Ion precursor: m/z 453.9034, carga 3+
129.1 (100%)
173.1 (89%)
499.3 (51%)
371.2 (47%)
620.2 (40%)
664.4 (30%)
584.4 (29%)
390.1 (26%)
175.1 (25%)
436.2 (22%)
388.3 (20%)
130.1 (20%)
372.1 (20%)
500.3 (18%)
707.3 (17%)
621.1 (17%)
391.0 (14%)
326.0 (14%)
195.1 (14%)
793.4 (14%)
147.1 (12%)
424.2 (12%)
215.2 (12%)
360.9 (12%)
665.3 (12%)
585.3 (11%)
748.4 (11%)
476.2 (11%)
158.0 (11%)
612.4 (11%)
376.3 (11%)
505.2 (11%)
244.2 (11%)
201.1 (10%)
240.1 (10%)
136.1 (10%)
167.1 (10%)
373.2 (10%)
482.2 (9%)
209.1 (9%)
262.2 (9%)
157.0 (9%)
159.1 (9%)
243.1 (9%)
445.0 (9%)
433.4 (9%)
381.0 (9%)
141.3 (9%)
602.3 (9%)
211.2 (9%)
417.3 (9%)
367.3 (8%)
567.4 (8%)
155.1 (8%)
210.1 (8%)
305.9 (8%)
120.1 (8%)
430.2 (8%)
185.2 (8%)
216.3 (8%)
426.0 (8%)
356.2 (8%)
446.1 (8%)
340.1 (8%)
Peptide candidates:
#1 RVDQLKS(+27.99)DQSR (fairly confident)
Mods: formylation on S7; Formula: C54H94N20O21; Monoisotopic mass: 1358.6902 Da; Share of listed intensity explained: 38%; Bonds covered: 9 of 10; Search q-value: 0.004; Protein match: Keratin, type II cytoskeletal 1 (KRT1, P04264); Taxon: Homo sapiens; Observed mass: 1358.688 Da; Order not shown by the fragments: V2-D3
Peak annotations:
129.1  a1
499.3  b4
371.2  b3
620.2  y5
390.1  y3
175.1  y1
500.3  b4 isotope
621.1  y5 isotope
748.4  y6
158.0  y1-NH3
612.4  b5
505.2  y4
482.2  b4-NH3
262.2  y2
602.3  y10²⁺

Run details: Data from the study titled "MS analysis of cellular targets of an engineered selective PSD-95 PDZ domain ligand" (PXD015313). Biological source: Rattus norvegicus. Sample details: strain: Sprague-Dawley; material: brain lysate pull-down; extract: streptavidin pull-down, in-gel tryptic digest. Peptides were generated by digestion with trypsin. The fragmentation method was HCD, and the measurements were made on Orbitrap Fusion Lumos. The fragment scans are low resolution (about ±0.5 m/z).